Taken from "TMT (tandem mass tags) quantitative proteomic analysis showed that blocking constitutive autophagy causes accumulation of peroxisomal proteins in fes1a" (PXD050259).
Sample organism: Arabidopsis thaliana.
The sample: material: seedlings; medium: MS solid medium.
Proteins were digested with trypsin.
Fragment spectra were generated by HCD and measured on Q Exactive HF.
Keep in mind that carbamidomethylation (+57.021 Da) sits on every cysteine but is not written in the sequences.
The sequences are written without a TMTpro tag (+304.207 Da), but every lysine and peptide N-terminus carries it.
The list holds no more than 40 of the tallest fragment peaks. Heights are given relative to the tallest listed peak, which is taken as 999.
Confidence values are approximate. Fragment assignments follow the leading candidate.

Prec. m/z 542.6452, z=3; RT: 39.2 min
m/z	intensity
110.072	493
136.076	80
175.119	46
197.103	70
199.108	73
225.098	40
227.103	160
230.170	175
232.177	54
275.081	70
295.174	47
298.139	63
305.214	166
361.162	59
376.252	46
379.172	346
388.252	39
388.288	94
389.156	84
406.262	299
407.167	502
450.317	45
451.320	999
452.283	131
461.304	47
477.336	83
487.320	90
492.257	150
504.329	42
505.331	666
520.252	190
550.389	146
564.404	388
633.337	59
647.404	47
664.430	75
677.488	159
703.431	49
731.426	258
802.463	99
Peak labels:
451.320,y1
550.389,y2
664.430,y3
406.262,b1
505.331,b2
731.426,b4
802.463,b5
647.404,y3-17
487.320,b2-18
477.336,a2
703.431,a4
199.108,internal PE-28
227.103,internal PE
275.081,internal CN
298.139,internal PEA
305.214,intact tag
Leading candidate: TVPEACNVK
Chance of being right: 99%
PTMs: only the fixed ones
Molecular formula: C58[13C]14H122N14[15N]4O21S
Calculated mass: 1624.9104 Da
Precursor mass error: +2.1 ppm
Share of listed intensity explained: 50%
Cleavages seen: 7 of 8
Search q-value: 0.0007
Measured neutral mass: 1624.914 Da
Stretches of unproven order: P3-E4